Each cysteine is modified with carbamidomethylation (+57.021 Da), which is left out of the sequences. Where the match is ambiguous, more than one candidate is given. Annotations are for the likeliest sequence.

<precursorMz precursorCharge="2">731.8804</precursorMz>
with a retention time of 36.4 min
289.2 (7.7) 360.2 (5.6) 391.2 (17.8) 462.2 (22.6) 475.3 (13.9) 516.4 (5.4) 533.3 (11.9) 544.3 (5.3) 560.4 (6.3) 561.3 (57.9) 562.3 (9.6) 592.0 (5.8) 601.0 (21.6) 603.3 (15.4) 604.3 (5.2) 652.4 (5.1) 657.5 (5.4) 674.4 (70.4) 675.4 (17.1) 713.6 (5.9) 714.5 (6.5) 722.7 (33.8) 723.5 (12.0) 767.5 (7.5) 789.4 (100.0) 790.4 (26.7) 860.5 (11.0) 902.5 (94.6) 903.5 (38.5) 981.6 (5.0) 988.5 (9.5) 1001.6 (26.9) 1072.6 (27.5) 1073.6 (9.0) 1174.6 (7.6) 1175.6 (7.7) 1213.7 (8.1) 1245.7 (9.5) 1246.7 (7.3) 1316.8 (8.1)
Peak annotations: y3 = 289.2; y4 = 360.2; y5 = 475.3; y6 = 603.3; y8 = 789.4; y9 = 902.5; y10 = 1001.6; y11 = 1072.6; y12^2 = 601.0; b3 = 391.2; b4 = 462.2; b5 = 561.3; b8 = 860.5; b9 = 988.5; b11 = 1174.6; b12 = 1245.7; b13 = 1316.8; y12-H2O^2 = 592.0; b5-NH3 = 544.3; b6-NH3 = 657.5; a5 = 533.3; y7 or b6 = 674.4; precursor-H2O^2 = 722.7; b5 13C = 562.3; y6 13C = 604.3; y8 13C = 790.4; y9 13C = 903.5; y11 13C = 1073.6; b12 13C = 1246.7
Top candidate: VYQAVLDAQDAAAK
Confidence in the match: 99%
PTMs: none
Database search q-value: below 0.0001
Observed mass: 1461.746 Da
Stretches of unproven order: V1-Y2, D7-A8

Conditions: Sample origin: Cutibacterium granulosum DSM 20700. Digestion of the proteins employed trypsin. Fragmentation: CID; instrument: Orbitrap Fusion Lumos. MS2 resolution: low (0.5 m/z tolerance).